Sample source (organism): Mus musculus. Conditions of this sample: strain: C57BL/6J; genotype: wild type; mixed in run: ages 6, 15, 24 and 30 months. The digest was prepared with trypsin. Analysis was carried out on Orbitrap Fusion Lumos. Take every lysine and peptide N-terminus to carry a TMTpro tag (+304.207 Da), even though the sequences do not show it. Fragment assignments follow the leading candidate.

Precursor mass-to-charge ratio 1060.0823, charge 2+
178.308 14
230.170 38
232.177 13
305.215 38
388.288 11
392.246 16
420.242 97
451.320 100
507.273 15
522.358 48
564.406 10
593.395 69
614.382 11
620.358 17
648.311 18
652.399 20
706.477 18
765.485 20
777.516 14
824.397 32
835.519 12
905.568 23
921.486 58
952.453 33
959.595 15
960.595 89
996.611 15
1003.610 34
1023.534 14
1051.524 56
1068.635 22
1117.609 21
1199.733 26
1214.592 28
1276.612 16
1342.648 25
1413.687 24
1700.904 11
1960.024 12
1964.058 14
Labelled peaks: 451.320 = y1 +K; 522.358 = y2 +A; 593.395 = y3 +A; 706.477 = y4 +I; 777.516 = y5 +A; 905.568 = y6 +Q; 1068.635 = y7 +Y; 420.242 = b1 +N(deam); 507.273 = b2 +S; 824.397 = b5 +TTD; 952.453 = b6 +Q; 1051.524 = b7 +V; 1214.592 = b8 +Y; 1342.648 = b9 +Q; 1413.687 = b10 +A; 392.246 = a1; 1023.534 = a7; 305.215 = intact tag
Proposed peptide: N(deam)STTDQVYQAIAAK
Match probability: 99%
Next best: none
Mods: deamidation on N1; Matched intensity: 58%; Bonds covered: 11 of 13; Taxon: Mus musculus; Measured neutral mass: 2118.150 Da; Stretches of unproven order: T3-D5